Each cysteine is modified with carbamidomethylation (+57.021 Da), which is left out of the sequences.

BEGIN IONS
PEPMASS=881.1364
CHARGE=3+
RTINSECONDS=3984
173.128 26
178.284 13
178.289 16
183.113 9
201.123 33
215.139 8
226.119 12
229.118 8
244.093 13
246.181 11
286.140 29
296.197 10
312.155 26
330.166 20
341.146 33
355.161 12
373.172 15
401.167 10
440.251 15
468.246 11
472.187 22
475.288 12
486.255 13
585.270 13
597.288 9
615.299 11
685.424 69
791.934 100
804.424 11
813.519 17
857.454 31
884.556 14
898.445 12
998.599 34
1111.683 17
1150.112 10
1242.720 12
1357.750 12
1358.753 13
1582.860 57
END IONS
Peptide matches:
1. LSLGDLDTLMPQDMINAKPISAAVK (almost certain)
Molecular formula: C115H197N29O37S2
Calculated monoisotopic mass: 2640.3867 Da
Share of listed intensity explained: 89%
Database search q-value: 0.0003
Observed mass: 2640.387 Da
Fragment annotation:
  246.181 y2
  475.288 y5
  685.424 y7
  813.519 y8
  884.556 y9
  998.599 y10
  1111.683 y11
  1242.720 y12
  1357.750 y13
  1582.860 y15
  791.934 y15^2
  857.454 y16^2
  201.123 b2
  486.255 b5
  183.113 b2-H2O
  296.197 b3-H2O
  468.246 b5-H2O
  173.128 a2
  215.139 int. TL
  226.119 int. PQ
  229.118 int. DL
  244.093 int. QD
  286.140 int. LGD
  312.155 int. LDT-H2O
  330.166 int. LDT
  341.146 int. PQD
  373.172 int. SLGD
  401.167 int. GDLD
  440.251 int. PISAA
  472.187 int. MPQD
  585.270 int. PQDMI
  1358.753 y13 M+1

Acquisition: Species: Escherichia coli. Experimental condition: run type: fraction series; strain: K12; material: affinity pull-down eluate from cell lysate; genotype: SPA-tagged nusG; treatment: anti-FLAG pull-down, bait NusG; extract: sulfo-SDA crosslinked tryptic peptides, peptide size exclusion fraction; fraction: SEC fraction 07. Proteins were cut into peptides with trypsin. The data come from Orbitrap Fusion Lumos.